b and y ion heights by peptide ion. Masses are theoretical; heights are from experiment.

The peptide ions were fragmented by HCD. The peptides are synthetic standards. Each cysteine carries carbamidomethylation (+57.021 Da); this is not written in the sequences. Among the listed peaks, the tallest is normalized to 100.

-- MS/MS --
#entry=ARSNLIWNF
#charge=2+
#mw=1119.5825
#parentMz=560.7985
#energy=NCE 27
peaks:
(166.086 : 14) (y1)
(271.656 : 1) (b5^2)
(280.129 : 24) (y2)
(328.198 : 2) (b6^2)
(421.238 : 5) (b7^2)
(429.220 : 2) (b4)
(466.208 : 11) (y3)
(478.259 : 4) (b8^2)
(542.305 : 24) (b5)
(655.389 : 100) (b6)
(841.468 : 48) (b7)
(955.511 : 19) (b8)

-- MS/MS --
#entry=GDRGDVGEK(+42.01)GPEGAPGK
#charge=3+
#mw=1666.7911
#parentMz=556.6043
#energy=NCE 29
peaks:
(147.113 : 13) (y1)
(204.134 : 9) (y2)
(301.187 : 97) (y3)
(328.174 : 48) (y7^2)
(329.157 : 2) (b3)
(356.685 : 20) (y8^2)
(372.224 : 3) (y4)
(429.246 : 26) (y5)
(441.738 : 26) (y9^2)
(478.725 : 13) (b9^2)
(501.205 : 22) (b5)
(507.236 : 8) (b10^2)
(558.288 : 14) (y6)
(600.274 : 26) (b6)
(648.794 : 3) (b13^2)
(655.341 : 62) (y7)
(657.295 : 23) (b7)
(684.313 : 3) (b14^2)
(712.362 : 100) (y8)
(786.338 : 42) (b8)
(882.468 : 14) (y9)
(956.443 : 30) (b9)
(1013.465 : 28) (b10)

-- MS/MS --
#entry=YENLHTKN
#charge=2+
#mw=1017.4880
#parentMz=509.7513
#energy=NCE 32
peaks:
(133.061 : 72) (y1)
(261.156 : 35) (y2)
(293.113 : 100) (b2)
(362.203 : 57) (y3)
(363.698 : 13) (y6^2)
(407.156 : 46) (b3)
(499.262 : 95) (y4)
(612.346 : 29) (y5)
(657.299 : 16) (b5)
(726.389 : 91) (y6)
(758.347 : 21) (b6)
(855.432 : 76) (y7)